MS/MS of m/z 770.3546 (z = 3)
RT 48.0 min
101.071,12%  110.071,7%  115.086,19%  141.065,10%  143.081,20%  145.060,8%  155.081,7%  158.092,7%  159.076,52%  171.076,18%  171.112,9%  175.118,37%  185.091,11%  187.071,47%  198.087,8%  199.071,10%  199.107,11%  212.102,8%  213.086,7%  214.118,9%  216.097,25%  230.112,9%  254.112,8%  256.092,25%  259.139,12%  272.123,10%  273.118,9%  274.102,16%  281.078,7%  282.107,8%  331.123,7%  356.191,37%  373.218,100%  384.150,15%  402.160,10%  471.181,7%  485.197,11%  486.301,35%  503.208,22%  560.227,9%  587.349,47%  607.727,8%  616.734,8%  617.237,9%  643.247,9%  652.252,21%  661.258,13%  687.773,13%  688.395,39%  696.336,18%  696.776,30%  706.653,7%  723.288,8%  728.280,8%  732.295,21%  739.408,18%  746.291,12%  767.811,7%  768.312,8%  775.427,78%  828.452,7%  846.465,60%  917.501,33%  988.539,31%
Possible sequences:
  DASQTGGESGSGDTAAAASTTIPTR (confidence 99%)
Chemical formula: C90H149N29O42
Calculated mass: 2308.0415 Da
Intensity explained: 74%
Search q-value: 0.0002
Source protein: Protein dpy-30 homolog (bma-dpy-30, A0A0J9XYF2)
Location: 71-95
Species: Brugia malayi
Fragment assignments: 101.071 (imm. Q); 115.086 (AA-CO internal); 143.081 (AA internal); 145.060 (SG internal); 158.092 (y1-NH3); 159.076 (a2); 171.112 (PT-CO internal); 175.118 (y1); 187.071 (b2); 198.087 (SQ-H2O internal); 199.107 (PT internal); 212.102 (QT-H2O internal); 214.118 (AAA internal); 216.097 (SQ internal); 230.112 (QT internal); 256.092 (b3-H2O); 259.139 (y2-NH3); 274.102 (b3); 331.123 (GGES internal); 356.191 (y3-NH3); 373.218 (y3); 384.150 (b4-H2O); 402.160 (b4); 485.197 (b5-H2O); 486.301 (y4); 503.208 (b5); 560.227 (b6); 587.349 (y5); 688.395 (y6); 728.280 (b8-H2O); 746.291 (b8); 775.427 (y7); 828.452 (y8-H2O); 846.465 (y8); 917.501 (y9); 988.539 (y10)

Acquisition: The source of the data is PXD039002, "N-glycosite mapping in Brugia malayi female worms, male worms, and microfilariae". Sample organism: Brugia malayi. Sample details: material: whole worms; time: adult female; treatment: PNGase F deglycosylation in 18O water; extract: total tryptic peptides (no enrichment). The sample was digested using trypsin. Which instrument and fragmentation? Q Exactive and HCD.